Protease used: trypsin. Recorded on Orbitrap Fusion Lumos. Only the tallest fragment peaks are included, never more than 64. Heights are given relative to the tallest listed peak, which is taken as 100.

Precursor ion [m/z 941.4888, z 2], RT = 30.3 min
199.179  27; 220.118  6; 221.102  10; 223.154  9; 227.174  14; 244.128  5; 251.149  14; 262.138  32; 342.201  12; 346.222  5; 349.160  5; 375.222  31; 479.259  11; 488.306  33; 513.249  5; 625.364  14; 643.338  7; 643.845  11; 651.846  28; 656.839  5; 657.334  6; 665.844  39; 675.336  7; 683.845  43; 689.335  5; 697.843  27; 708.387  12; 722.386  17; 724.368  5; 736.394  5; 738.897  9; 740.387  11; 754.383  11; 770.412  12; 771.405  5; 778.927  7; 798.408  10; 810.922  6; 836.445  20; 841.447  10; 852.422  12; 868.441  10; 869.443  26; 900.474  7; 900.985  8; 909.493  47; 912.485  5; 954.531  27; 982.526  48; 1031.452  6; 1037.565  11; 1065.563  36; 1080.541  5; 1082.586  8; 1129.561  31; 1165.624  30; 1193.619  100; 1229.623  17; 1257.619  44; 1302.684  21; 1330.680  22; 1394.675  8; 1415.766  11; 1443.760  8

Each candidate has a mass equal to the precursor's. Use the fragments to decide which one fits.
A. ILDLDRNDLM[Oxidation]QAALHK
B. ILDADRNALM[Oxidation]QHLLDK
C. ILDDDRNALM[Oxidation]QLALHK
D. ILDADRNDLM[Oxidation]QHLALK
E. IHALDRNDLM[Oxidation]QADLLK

It is B, ILDADRNALM[Oxidation]QHLLDK.

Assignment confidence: firm
Peaks accounted for:
a2: 199.179
b2: 227.174
y2-H2O: 244.128
y2: 262.138
b3: 342.201
y3: 375.222
internal HLLD: 479.259
y4: 488.306
y5: 625.364
b12-NH3++: 689.335
b12++: 697.843
y6-NH3: 736.394
b13++: 754.383
a7: 770.412
b7: 798.408
b14++: 810.922
a8: 841.447
b8-NH3: 852.422
b15++: 868.441
b8: 869.443
parent-CH4SO++: 909.493
a9: 954.531
b9: 982.526
b10-CH4SO: 1065.563
b10: 1129.561
b11-CH4SO: 1193.619
a11: 1229.623
b11: 1257.619
b12-CH4SO: 1330.680
b12: 1394.675
b13-CH4SO: 1443.760